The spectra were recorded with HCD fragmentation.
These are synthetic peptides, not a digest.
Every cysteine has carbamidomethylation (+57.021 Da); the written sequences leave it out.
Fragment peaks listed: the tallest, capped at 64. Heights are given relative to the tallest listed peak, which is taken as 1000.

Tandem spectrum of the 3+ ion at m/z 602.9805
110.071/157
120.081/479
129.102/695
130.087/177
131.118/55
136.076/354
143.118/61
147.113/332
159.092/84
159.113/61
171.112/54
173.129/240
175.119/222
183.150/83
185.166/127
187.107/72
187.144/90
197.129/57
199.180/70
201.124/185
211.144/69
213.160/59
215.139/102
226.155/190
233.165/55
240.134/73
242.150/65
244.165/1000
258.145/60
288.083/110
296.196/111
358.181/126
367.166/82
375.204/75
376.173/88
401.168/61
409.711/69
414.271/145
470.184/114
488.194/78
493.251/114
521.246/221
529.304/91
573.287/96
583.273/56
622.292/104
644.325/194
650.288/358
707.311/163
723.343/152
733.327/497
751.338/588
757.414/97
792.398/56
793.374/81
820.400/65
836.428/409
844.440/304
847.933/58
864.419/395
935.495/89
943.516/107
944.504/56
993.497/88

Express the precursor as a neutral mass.
First m/z − 1.00728, then × 3: 1805.920 Da.

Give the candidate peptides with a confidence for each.
1) RSNYETLVSLDDGLPK	99%

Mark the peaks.
| m/z | ion |
|---|---|
| 129.102 | y1-18 |
| 130.087 | y1-17 |
| 136.076 | Y immonium |
| 143.118 | internal GL-28 |
| 147.113 | y1 |
| 159.113 | internal VS-28 |
| 171.112 | internal GL |
| 173.129 | internal SL-28 |
| 183.150 | internal LP-28 |
| 185.166 | internal LV-28 |
| 187.107 | internal VS |
| 187.144 | internal TL-28 |
| 197.129 | internal TL-18 |
| 201.124 | internal SL |
| 211.144 | internal LP |
| 213.160 | internal LV |
| 215.139 | internal TL |
| 226.155 | y2-18 |
| 244.165 | y2 |
| 288.083 | internal DDG |
| 358.181 | b3 |
| 367.166 | b6-18^2 |
| 376.173 | b6^2 |
| 401.168 | internal LDDG |
| 414.271 | y4 |
| 493.251 | a4 |
| 521.246 | b4 |
| 529.304 | y5 |
| 622.292 | a5 |
| 644.325 | y6 |
| 650.288 | b5 |
| 723.343 | a6 |
| 733.327 | b6-18 |
| 751.338 | b6 |
| 757.414 | y7 |
| 836.428 | a7 |
| 844.440 | y8 |
| 864.419 | b7 |
| 943.516 | y9 |

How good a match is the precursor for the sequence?
We calculate m/z 602.9793, so the error is +2.1 ppm.

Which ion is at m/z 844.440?
m/z 844.440 represents y8, namely the last 8 residues (SLDDGLPK), charge 1+.

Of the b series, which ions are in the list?
b3, b4, b5, b6 and b7.